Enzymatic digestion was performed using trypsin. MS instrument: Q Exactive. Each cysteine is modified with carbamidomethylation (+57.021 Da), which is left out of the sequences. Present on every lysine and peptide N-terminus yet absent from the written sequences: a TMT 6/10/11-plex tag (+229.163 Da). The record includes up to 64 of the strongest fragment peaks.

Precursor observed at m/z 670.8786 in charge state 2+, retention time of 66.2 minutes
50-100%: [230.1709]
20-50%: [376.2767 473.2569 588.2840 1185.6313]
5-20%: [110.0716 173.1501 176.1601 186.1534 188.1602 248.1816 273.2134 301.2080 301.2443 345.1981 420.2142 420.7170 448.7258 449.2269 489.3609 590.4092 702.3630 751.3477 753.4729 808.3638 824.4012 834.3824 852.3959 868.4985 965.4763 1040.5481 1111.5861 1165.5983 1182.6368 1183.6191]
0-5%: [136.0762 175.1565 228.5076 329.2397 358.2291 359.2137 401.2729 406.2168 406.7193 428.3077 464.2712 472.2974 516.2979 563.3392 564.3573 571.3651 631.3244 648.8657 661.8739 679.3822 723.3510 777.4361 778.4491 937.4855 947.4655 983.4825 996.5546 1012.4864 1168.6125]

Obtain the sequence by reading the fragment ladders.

For precursor m/z 670.8786 and charge 2+: neutral mass 1339.743 Da.

y series from the C-terminal end, starting value H2O + H+ (19.018):
y1 376.2767: +357.2589 = K(+229.16)
y2 489.3609: +113.0842 = L/I
y3 590.4092: +101.0483 = T
y4 753.4729: +163.0637 = Y
y5 868.4985: +115.0256 = D
y7 1040.5481: +172.0496 = perhaps D + G (order unknown)
Last y -> MH+ (whole peptide): 300.20 = A with the terminal +229.16

Reading from the N-terminal end, the b series starts at a proton (1.007):
b1 301.2080: +300.2007 = A with the terminal +229.16
b2 358.2291: +57.0211 = G
b3 473.2569: +115.0278 = D
b4 588.2840: +115.0271 = D
b5 751.3477: +163.0637 = Y
b6 852.3959: +101.0482 = T
b7 965.4763: +113.0804 = L/I
MH+ minus water minus the last b ion: 357.26 = K(+229.16)

The match is AGDDYTIK (calculated mass 1339.739 Da). Note that the steps do not separate L from I.

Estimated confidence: 99%
Fragment matches:
y1 +K: 376.2767
y2 +I: 489.3609
y3 +T: 590.4092
y4 +Y: 753.4729
y5 +D: 868.4985
y7 +GD: 1040.5481
b1 +A: 301.2080
b2 +G: 358.2291
b3 +D: 473.2569
b4 +D: 588.2840
b5 +Y: 751.3477
b6 +T: 852.3959
b7 +I: 965.4763
b6-H2O: 834.3824
b7-H2O: 947.4655
a1: 273.2134
a5: 723.3510
a6: 824.4012
a7: 937.4855
precursor-H2O²⁺: 661.8739
imm Y: 136.0762
whole tag: 230.1709